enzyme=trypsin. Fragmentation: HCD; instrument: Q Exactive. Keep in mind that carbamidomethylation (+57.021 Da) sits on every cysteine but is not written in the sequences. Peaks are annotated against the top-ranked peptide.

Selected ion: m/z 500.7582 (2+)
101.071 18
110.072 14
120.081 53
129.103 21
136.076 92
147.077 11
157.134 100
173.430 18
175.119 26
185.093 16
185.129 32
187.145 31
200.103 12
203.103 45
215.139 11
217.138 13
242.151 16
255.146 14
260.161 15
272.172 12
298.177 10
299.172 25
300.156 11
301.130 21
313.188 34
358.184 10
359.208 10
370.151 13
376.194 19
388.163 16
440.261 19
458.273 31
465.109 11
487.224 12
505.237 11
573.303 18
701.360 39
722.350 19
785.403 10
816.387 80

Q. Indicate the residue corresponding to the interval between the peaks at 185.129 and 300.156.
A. The gap amounts to 115.027; the matching residue is aspartate (D) at residue mass 115.027.

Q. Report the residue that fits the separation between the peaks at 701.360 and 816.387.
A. Peak-to-peak difference 115.027; matches aspartate (D), residue mass 115.027.

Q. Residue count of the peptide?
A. Peptide length = 10 residues.

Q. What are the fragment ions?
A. 175.119 -> y1 | 272.172 -> y2 | 359.208 -> y3 | 458.273 -> y4 | 573.303 -> y5 | 701.360 -> y7 | 816.387 -> y8 | 185.129 -> b2 | 300.156 -> b3 | 255.146 -> y2-NH3 | 440.261 -> y4-H2O | 157.134 -> a2

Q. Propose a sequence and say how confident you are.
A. AIDGADVSPR (prob. 0.99)

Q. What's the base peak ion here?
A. You are looking at a2 at m/z 157.134, which corresponds to the first 2 residues (AI), charge 1+, minus CO.

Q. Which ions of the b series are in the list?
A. b2 and b3.